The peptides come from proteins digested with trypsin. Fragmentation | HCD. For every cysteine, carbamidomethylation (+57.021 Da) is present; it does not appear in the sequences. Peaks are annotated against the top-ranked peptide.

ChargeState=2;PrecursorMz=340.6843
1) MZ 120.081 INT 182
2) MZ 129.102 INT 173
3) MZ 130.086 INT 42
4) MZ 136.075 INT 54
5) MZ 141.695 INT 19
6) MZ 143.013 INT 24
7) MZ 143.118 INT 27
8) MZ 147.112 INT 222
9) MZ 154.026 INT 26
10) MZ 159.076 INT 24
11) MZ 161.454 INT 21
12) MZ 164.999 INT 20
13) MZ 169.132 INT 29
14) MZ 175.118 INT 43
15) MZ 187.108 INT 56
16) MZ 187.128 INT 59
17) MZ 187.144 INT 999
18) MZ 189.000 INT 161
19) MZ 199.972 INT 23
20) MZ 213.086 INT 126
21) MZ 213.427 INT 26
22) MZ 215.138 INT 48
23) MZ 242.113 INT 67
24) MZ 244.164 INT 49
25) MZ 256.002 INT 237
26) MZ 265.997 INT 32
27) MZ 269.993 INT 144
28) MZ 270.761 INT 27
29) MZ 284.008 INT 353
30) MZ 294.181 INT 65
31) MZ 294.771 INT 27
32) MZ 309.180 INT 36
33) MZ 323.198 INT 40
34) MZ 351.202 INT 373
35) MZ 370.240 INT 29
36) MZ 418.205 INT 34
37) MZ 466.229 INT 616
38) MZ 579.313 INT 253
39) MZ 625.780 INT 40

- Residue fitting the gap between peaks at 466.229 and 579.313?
  With a residue mass of 113.084, leucine or isoleucine (L/I) matches the gap of 113.084.

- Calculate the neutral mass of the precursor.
  679.354 Da; that is (m/z − 1.00728) times 2.

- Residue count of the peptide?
  Its length is 6 residues.

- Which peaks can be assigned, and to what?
  a(2) 187.144; y(4) 466.229; y(3) 351.202; y(5) 579.313; y(1) 147.112; Imm-F 120.081; y(1)-H2O 129.102; y(2) 294.181; b(2) 215.138; y(1)-NH3 130.086

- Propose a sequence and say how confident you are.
  TLDGFK
Reliability: secure
Could also be: none found

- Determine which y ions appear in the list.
  y1, y2, y3, y4 and y5.

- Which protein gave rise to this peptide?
  Protein disulfide-isomerase (P4HB, P07237), residues 462 to 467.